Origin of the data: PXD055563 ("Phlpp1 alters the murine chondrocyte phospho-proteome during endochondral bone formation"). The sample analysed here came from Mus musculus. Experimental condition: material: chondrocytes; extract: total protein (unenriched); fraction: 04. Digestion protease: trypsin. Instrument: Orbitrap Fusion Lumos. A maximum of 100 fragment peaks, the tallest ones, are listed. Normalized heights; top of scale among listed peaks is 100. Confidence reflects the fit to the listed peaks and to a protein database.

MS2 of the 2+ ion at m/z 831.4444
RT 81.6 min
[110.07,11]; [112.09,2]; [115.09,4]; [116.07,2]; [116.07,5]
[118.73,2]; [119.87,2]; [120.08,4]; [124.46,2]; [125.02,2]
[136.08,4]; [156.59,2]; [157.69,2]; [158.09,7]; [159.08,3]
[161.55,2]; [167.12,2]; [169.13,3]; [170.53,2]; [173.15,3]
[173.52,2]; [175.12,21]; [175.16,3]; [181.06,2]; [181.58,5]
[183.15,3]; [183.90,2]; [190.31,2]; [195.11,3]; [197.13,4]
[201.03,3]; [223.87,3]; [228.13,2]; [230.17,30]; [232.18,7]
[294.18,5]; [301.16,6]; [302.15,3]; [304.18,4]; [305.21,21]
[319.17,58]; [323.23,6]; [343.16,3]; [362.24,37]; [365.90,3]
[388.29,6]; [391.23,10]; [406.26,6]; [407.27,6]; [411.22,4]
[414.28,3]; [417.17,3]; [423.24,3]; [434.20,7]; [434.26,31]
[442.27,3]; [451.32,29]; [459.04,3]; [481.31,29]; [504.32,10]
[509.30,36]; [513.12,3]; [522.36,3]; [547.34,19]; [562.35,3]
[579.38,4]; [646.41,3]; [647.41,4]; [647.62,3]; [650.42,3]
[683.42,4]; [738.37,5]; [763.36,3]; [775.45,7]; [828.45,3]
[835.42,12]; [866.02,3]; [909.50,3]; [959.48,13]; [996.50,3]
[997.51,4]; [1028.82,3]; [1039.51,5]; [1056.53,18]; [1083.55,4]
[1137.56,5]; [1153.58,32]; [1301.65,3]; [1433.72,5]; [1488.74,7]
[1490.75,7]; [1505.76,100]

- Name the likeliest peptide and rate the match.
  (tmtpro)-GFPPPVLSEDGSR
Confidence: 99%

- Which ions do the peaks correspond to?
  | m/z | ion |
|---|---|
| 112.09 | immonium R-NH3 |
| 120.08 | immonium F |
| 158.09 | y1-NH3 |
| 175.12 | y1 |
| 294.18 | int PPV |
| 301.16 | y3-H2O |
| 302.15 | y3-NH3 |
| 305.21 | cleaved tag |
| 319.17 | y3 |
| 362.24 | b1 |
| 391.23 | int PPPV |
| 407.27 | int PPVL |
| 417.17 | y4-NH3 |
| 434.20 | y4 |
| 481.31 | a2 |
| 504.32 | int PPPVL |
| 509.30 | b2 |
| 763.36 | y7 |
| 959.48 | y9 |
| 1039.51 | y10-NH3 |
| 1056.53 | y10 |
| 1153.58 | y11 |

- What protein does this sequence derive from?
  Myoferlin (Myof, Q69ZN7), residues 1672 to 1684.